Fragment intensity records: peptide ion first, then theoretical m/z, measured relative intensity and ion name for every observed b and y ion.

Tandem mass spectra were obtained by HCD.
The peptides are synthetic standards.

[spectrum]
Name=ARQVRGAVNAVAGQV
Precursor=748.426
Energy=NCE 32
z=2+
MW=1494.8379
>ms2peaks
246.145  18 y2
303.166  19 y3
374.203  16 y4
419.754  5 b8^2
455.272  10 b4
473.272  4 y5
476.775  27 b9^2
512.294  41 b10^2
561.828  75 b11^2
597.347  58 b12^2
611.374  16 b5
625.857  39 b13^2
634.857  13 y13^2
689.887  100 b14^2
712.908  7 y14^2
739.432  39 b7
1122.649  7 b11
1140.648  5 y12
1193.686  7 b12
1268.707  20 y13

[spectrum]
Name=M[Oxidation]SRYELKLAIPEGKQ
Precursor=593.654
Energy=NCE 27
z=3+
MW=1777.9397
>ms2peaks
147.076  11 y1
275.171  3 y2
279.648  7 y5^2
332.193  12 y3
336.190  2 y6^2
391.176  1 b3
461.235  2 y4
462.734  10 b7^2
492.298  3 y9^2
519.276  35 b8^2
548.840  7 y10^2
554.239  1 b4
554.795  43 b9^2
558.288  100 y5
611.337  51 b10^2
659.863  2 b11^2
671.372  12 y6
683.282  18 b5
724.384  16 b12^2
742.409  14 y7
752.895  11 b13^2
796.366  33 b6
816.943  16 b14^2
855.493  11 y8
924.461  10 b7
1037.545  2 b8
1108.582  2 b9
1221.666  5 b10

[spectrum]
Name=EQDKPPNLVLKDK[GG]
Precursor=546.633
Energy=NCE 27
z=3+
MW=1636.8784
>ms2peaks
258.108  6 b2
261.156  10 y1
309.184  3 y4^2
358.719  8 y5^2
376.183  12 y2
405.193  1 b7^2
415.261  2 y6^2
461.735  5 b8^2
504.278  22 y3
511.269  1 b9^2
520.809  3 y8^2
569.335  42 y9^2
617.362  100 y4
633.382  13 y10^2
689.372  4 b12^2
690.896  46 y11^2
716.430  40 y5
754.925  2 y12^2
809.379  4 b7
829.514  10 y6
922.463  4 b8
943.557  2 y7
1040.610  2 y8
1137.663  2 y9

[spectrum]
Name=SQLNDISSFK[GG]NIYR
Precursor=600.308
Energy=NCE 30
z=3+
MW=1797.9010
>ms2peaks
175.119  16 y1
216.098  100 b2
329.182  9 b3
338.182  28 y2
404.227  8 y5^2
451.266  17 y3
477.761  20 y6^2
521.277  10 y7^2
558.252  8 b5
564.793  22 y8^2
565.309  67 y4
621.336  11 y9^2
671.336  4 b6
678.849  17 y10^2
735.870  28 y11^2
792.412  37 y12^2
807.447  39 y5
954.516  22 y6
1041.548  34 y7
1128.580  86 y8
1241.664  8 y9
1356.691  9 y10

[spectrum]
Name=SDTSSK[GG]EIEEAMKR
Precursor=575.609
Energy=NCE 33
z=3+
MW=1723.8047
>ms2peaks
175.119  41 y1
203.066  63 b2
253.149  8 y4^2
303.214  15 y2
304.114  10 b3
317.671  7 y5^2
382.192  9 y6^2
434.254  25 y3
503.255  8 y8^2
505.292  45 y4
546.246  10 b9^2
624.324  28 y9^2
634.334  73 y5
667.840  53 y10^2
711.356  56 y11^2
761.880  52 y12^2
763.377  100 y6
819.394  11 y13^2
849.358  8 b7
876.461  41 y7
1005.503  42 y8

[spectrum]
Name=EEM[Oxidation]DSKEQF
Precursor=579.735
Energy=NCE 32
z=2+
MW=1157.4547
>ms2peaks
166.086  100 y1
259.092  15 b2
294.145  11 y2
368.645  5 b6^2
551.282  15 y4
638.314  26 y5
753.341  26 y6
900.377  9 y7

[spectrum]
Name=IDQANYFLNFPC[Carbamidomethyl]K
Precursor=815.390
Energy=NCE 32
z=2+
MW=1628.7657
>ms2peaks
147.113  4 y1
229.118  11 b2
307.143  15 y2
357.177  21 b3
404.196  100 y3
428.214  7 b4
542.257  3 b5
551.265  29 y4
665.308  22 y5
705.320  3 b6
778.392  20 y6
852.389  2 b7
925.460  29 y7
1088.523  13 y8
1202.566  16 y9
1273.603  11 y10
1516.689  2 y12

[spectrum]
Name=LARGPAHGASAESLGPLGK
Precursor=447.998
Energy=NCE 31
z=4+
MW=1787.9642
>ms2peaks
147.113  15 y1
159.113  1 y3^2
185.128  2 b2
204.134  38 y2
207.639  18 y4^2
236.150  8 y5^2
292.692  1 y6^2
317.218  17 y3
336.208  1 y7^2
341.230  2 b3
352.204  12 b7^2
380.714  28 b8^2
398.251  1 b4
402.539  3 b13^3
414.271  35 y4
416.233  37 b9^2
436.248  2 y9^2
459.749  50 b10^2
471.293  100 y5
495.267  35 b11^2
559.301  1 y18^3
559.789  59 b12^2
566.341  11 b6
584.377  13 y6
603.305  53 b13^2
671.409  14 y7
688.357  2 b15^2
703.400  16 b7
760.421  3 b8
831.458  5 b9
989.528  2 b11

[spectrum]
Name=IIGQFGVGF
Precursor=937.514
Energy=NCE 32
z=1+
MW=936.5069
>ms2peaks
166.086  10 y1
223.108  35 y2
227.175  100 b2
284.197  24 b3
322.176  20 y3
379.198  12 y4
412.255  45 b4
526.266  42 y5
559.324  22 b5
616.345  15 b6
654.325  3 y6
711.346  2 y7
715.414  9 b7
772.435  3 b8
824.430  2 y8

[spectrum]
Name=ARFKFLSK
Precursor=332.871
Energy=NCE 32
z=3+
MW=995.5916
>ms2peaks
147.113  45 y1
228.146  63 b2
234.145  100 y2
252.158  3 b4^2
311.700  52 y5^2
325.692  21 b5^2
347.229  45 y3
375.214  16 b3
382.234  4 b6^2
494.297  12 y4
503.309  55 b4
650.377  6 b5

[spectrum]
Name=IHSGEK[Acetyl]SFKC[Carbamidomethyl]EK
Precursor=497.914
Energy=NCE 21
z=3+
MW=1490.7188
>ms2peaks
147.113  3 y1
251.150  25 b2
338.182  2 b3
347.680  1 b6^2
436.186  1 y3
484.747  5 y7^2
524.246  1 b5
564.281  1 y4
577.779  6 y9^2
621.295  100 y10^2
673.314  3 b11^2
689.825  10 y11^2
798.381  2 y6

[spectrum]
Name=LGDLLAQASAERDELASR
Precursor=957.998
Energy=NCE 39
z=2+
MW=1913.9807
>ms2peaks
171.113  6 b2
175.119  40 y1
262.151  8 y2
286.140  100 b3
333.188  7 y3
399.224  24 b4
446.272  23 y4
512.308  4 b5
523.765  3 y9^2
575.315  39 y5
583.345  4 b6
666.829  5 y12^2
690.342  13 y6
702.347  4 y13^2
758.889  4 y14^2
815.431  27 y15^2
1225.654  3 b12
1340.680  10 b13
1403.687  3 y13

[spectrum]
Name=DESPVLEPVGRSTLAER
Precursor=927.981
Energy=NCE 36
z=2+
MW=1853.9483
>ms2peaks
175.119  90 y1
245.077  28 b2
304.162  6 y2
332.109  23 b3
375.199  7 y3
429.162  19 b4
445.246  2 y8^2
488.283  4 y4
528.230  21 b5
543.307  100 y10^2
589.330  7 y5
607.828  5 y11^2
641.314  10 b6
664.370  8 y12^2
676.362  15 y6
713.904  2 y13^2
762.431  29 y14^2
770.357  7 b7
805.947  63 y15^2
832.464  1 y7
870.468  94 y16^2
889.485  4 y8
1085.606  10 y10
1179.600  8 b11
1214.649  3 y11
1327.733  1 y12
1480.764  2 b14
1551.801  1 b15
1680.844  7 b16